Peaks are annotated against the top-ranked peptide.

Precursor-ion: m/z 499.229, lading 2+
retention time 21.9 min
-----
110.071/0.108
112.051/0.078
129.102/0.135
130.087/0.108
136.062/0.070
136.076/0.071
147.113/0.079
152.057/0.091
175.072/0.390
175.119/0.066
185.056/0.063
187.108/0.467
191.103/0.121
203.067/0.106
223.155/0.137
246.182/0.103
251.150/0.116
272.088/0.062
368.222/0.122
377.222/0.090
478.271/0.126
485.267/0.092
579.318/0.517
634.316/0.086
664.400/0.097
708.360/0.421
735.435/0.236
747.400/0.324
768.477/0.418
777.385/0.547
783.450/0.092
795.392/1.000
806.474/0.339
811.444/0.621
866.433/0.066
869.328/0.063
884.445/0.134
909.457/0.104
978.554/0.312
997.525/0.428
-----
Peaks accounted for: 147.113 [y1], 246.182 [y2], 377.222 [y3], 478.271 [y4], 579.318 [y5], 708.360 [y6], 795.392 [y7], 203.067 [b2], 129.102 [y1-H2O], 130.087 [y1-NH3], 777.385 [y7-H2O], 185.056 [b2-H2O], 272.088 [b3-H2O], 175.072 [a2]
Likeliest peptide: DSSETTMVK (99%)
Modified residues: none
Chemical formula: C39H68N10O18S
Bonds covered: 7 of 8
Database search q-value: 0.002
Species: Homo sapiens
Order taken from the database: D1-S2

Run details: Sample: Homo sapiens. Experimental condition: material: primary tumor tissue (colon); clinical group: colorectal adenocarcinoma; extract: HLA class I peptides (W6/32 immunoprecipitation). No protease was added before measurement. Instrument: Orbitrap Ascend.